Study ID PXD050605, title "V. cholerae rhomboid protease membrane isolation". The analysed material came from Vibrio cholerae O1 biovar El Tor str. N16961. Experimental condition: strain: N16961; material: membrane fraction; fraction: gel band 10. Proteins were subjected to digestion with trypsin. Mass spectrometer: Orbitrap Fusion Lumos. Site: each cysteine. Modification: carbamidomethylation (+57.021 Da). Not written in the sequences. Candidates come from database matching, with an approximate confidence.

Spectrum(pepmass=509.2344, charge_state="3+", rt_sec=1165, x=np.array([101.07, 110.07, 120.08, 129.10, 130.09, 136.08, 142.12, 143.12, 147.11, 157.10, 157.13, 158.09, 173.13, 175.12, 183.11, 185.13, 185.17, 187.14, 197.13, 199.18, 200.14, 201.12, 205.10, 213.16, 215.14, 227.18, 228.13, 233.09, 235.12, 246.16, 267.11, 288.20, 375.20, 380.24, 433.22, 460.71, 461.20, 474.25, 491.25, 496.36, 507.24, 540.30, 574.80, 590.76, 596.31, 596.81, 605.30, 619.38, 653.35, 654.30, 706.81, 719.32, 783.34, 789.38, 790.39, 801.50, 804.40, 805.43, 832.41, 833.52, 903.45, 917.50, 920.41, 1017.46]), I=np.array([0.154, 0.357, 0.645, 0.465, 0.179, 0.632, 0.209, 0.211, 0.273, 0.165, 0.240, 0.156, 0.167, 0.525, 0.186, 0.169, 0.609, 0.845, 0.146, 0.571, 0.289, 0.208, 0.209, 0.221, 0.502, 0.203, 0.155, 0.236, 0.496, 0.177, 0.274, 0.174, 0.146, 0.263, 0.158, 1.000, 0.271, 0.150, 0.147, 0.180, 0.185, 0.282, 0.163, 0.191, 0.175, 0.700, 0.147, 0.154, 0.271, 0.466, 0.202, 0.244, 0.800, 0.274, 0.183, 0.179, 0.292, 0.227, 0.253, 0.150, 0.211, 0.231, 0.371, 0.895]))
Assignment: ITMYPHEFSGGMR, secure
Mods: none
Formula: C67H100N18O19S2
Precursor error: -2.6 ppm
Intensity explained: 45%
Bond coverage: 9 of 12
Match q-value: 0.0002
Protein's organism: Vibrio cholerae
Observed mass: 1524.681 Da
Stretches of unproven order: S9-M12
Interpreted peaks: immonium H 110.07 | immonium F 120.08 | immonium Y 136.08 | y1-NH3+ 158.09 | y1+ 175.12 | a2+ 187.14 | b2-H2O+ 197.13 | internal TM-CO 205.10 | b2+ 215.14 | internal TM 233.09 | internal PH 235.12 | y8++ 460.71 | y5+ 507.24 | y10++ 590.76 | y6+ 654.30 | y12++ 706.81 | y7+ 783.34 | y8+ 920.41 | y9+ 1017.46